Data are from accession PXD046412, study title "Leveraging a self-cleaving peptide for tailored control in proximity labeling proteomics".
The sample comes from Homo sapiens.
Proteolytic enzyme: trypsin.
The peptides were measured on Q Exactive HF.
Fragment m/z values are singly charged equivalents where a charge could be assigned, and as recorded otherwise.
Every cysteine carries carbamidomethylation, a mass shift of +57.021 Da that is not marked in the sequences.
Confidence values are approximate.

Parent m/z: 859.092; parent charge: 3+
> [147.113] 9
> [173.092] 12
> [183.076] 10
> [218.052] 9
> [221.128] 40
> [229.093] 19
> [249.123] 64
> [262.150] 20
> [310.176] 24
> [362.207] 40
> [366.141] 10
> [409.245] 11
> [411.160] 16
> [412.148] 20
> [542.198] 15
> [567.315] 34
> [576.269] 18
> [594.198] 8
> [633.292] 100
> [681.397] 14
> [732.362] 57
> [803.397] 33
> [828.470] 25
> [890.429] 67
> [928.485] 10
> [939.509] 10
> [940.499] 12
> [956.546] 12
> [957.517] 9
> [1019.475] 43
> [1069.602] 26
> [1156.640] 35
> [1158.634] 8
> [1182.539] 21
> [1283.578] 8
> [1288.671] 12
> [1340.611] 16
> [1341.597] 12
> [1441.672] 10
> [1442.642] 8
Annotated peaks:
147.11 y1
310.18 y2
409.25 y3
567.32 y5
Candidate peptides:
1) TVQCLSREAGGNM(ox)SIQFLGTVYK (60%)
2) other (40%)